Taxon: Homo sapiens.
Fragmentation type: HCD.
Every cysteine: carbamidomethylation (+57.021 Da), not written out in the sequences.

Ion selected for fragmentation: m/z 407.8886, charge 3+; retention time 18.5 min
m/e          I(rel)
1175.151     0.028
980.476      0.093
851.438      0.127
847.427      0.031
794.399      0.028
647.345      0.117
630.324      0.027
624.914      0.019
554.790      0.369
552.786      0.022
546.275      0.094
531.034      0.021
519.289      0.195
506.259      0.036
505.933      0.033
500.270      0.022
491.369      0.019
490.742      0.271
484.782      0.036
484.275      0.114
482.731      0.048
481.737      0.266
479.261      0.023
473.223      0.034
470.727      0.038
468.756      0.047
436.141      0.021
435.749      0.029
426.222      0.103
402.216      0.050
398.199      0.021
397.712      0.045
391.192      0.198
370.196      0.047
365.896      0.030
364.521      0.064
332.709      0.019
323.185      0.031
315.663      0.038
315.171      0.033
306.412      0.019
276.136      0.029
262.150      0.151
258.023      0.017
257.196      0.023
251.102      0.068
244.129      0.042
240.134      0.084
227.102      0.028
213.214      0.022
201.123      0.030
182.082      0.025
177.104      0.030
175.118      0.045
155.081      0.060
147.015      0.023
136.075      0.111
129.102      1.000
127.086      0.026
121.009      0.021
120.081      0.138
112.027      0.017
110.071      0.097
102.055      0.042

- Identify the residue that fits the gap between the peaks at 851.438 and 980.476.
  The distance between the peaks is 129.038, which fits the residue mass of glutamate (E), 129.043.

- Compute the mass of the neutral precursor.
  That works out to 1220.644 Da: (m/z − 1.00728) × 3.

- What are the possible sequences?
  LKEGFQKESR (good)

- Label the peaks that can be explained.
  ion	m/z
y9(2+)	554.790
y8(2+)	490.742
y8-H2O(2+)	481.737
y3	391.192
y4	519.289
y2	262.150
imm. F	120.081
y7	851.438
y5	647.345
y7(2+)	426.222
y9-NH3(2+)	546.275
y8	980.476
prec-NH3(3+)	402.216
y9(3+)	370.196
y6(2+)	397.712
y1	175.118
imm. E	102.055
y5-NH3(2+)	315.663
y5-H2O(2+)	315.171
internal FQ	276.136
y5-NH3	630.324